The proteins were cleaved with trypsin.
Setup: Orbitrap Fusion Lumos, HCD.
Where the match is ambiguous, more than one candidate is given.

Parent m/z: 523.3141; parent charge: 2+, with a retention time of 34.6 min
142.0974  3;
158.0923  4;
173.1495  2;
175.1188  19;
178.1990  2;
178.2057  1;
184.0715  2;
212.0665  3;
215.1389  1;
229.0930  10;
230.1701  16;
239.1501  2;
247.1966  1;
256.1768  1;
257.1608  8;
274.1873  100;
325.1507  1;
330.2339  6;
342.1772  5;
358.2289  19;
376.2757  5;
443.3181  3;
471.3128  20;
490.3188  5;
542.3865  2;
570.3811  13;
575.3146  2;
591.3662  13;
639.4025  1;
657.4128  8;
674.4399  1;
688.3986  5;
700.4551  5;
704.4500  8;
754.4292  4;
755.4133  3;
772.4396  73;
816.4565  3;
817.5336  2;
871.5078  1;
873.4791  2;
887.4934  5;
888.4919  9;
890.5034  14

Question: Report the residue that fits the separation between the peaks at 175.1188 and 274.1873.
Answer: The distance between the peaks is 99.0685, which fits the residue mass of valine (V), 99.0684.

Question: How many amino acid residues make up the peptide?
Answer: A total of 7 residues.

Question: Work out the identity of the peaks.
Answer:
175.1188 y1+
274.1873 y2+
575.3146 y5+
688.3986 y6+
358.2289 b1+
471.3128 b2+
570.3811 b3+
657.4128 b4+
772.4396 b5+
871.5078 b6+
158.0923 y1-NH3+
256.1768 y2-H2O+
257.1608 y2-NH3+
639.4025 b4-H2O+
754.4292 b5-H2O+
755.4133 b5-NH3+
330.2339 a1+
443.3181 a2+
542.3865 a3+
230.1701 tag ion

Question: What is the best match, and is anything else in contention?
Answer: (tmt)-QLVSDVR
Reliability: very high

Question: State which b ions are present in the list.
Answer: b1, b2, b3, b4, b5 and b6.

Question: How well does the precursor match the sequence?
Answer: The error is +0.6 ppm, given a calculated m/z of 523.3138.

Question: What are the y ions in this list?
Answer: y1, y2, y5 and y6.

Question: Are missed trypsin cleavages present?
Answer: It has none.